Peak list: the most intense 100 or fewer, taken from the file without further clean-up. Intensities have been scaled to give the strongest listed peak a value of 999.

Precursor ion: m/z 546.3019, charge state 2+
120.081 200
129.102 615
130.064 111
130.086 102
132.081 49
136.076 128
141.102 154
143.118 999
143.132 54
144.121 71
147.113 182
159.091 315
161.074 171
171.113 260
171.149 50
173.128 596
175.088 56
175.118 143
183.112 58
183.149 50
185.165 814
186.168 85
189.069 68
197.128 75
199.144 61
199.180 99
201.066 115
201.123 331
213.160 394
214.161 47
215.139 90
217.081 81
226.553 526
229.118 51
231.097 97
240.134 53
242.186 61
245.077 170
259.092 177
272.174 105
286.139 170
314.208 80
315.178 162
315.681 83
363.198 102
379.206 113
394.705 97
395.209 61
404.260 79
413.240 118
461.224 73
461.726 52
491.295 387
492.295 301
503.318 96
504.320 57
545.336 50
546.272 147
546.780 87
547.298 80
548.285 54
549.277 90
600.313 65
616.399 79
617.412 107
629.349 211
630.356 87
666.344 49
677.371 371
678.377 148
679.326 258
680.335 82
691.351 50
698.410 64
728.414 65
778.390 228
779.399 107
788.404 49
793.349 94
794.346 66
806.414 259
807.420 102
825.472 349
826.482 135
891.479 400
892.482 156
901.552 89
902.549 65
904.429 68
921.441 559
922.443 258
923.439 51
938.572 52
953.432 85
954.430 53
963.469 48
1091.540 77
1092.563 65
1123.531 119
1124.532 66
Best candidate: TVLVMEMIR (prob. 99%)
Mods: none; Chemical formula: C47H86N12O13S2; Mass error: +1.3 ppm; Matched intensity: 16%; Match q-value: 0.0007; Protein match: ATP synthase subunit beta (atpD, H9UB85); Protein positions: 162-170; Species: Fervidobacterium pennivorans; Observed mass: 1090.589 Da
Ions assigned:
- 175.118: y(1) +R
- 548.285: y(4) +EMI
- 679.326: y(5) +M
- 778.390: y(6) +V
- 891.479: y(7) +L
- 201.123: b(2) +TV
- 314.208: b(3) +L
- 183.112: b(2)-H2O
- 173.128: a(2)
- 680.335: y(5) iso1
- 779.399: y(6) iso1
- 892.482: y(7) iso1
Likely co-fragmented peptide: EEIKVVIPVHLFGR [z=3] - b(2) 259.092, y(3) 379.206, y(4) 492.295, y(5) 629.349, b(6) 698.410, y(6) 728.414, y(7) 825.472

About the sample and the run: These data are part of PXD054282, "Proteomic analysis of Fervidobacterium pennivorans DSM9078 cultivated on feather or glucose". The specimen is from Fervidobacterium pennivorans DSM 9078. Recorded for this sample: strain: DSM 9078; genome: CP003260. The protease used was trypsin. Acquisition was done on Orbitrap Exploris 480.